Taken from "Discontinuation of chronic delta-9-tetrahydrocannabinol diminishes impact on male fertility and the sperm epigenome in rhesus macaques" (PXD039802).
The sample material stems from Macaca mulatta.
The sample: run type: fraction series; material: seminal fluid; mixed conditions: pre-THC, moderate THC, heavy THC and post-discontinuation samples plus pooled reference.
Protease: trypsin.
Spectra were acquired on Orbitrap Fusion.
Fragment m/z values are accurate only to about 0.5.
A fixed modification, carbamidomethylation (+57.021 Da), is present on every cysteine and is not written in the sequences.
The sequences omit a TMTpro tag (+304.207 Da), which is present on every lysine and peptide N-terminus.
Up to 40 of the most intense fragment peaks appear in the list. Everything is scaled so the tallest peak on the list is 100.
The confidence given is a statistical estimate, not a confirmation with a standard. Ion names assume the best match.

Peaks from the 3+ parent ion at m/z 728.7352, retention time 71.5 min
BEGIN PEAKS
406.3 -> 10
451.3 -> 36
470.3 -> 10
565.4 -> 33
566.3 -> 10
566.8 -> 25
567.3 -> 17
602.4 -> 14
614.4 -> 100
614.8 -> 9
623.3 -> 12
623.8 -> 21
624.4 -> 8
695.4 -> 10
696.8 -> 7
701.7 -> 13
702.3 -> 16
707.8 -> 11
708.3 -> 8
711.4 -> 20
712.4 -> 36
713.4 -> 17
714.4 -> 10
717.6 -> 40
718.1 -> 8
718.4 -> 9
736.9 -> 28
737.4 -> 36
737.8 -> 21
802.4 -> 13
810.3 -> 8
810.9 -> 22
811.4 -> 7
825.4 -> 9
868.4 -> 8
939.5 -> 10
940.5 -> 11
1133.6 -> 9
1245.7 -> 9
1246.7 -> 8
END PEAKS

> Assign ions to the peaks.
b1: 406.3
y1: 451.3
y5++: 470.3
y2: 565.4
y2 13C: 566.3
b8++: 566.8
b3: 602.4
b9-H2O++: 614.4
b9++: 623.8
y3-NH3: 695.4
y3: 712.4
y3 13C: 713.4
b11++: 736.9
b12++: 810.9
y4: 825.4
y5: 939.5
b9: 1245.7
b9 13C: 1246.7

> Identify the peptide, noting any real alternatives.
  TPVSQEDALNLM[Oxidation]NK [firm, 99%]

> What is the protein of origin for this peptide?
Vanin 2 (VNN2, A0A5F7ZPM4), residues 43 to 56 (other genes whose proteins hold it: 1).

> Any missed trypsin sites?
No missed cleavages.

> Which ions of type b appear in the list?
b1, b3, b8, b9, b11 and b12.

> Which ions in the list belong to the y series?
y1, y2, y3, y4 and y5.